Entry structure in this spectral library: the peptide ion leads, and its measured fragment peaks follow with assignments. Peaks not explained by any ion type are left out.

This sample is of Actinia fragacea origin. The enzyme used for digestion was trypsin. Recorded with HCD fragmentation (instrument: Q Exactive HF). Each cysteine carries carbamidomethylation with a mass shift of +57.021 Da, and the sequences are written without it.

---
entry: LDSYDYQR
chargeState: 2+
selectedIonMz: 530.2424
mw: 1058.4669
peak_list:
  101.072: 84  # imm. Q
  136.076: 438  # imm. Y
  175.119: 264  # y1
  201.124: 427  # a2
  223.108: 162  # int SY-CO
  229.119: 447  # b2
  251.103: 63  # int SY
  286.151: 79  # y2-NH3
  292.129: 74  # int YQ
  298.140: 57  # b3-H2O
  303.178: 69  # y2
  316.151: 72  # b3
  366.130: 54  # int DSY
  449.215: 39  # y3-NH3
  466.241: 498  # y3
  581.268: 503  # y4
  744.330: 257  # y5
  831.363: 999  # y6
  928.378: 139  # y7-H2O
  946.389: 637  # y7
Match confidence: confident, 99%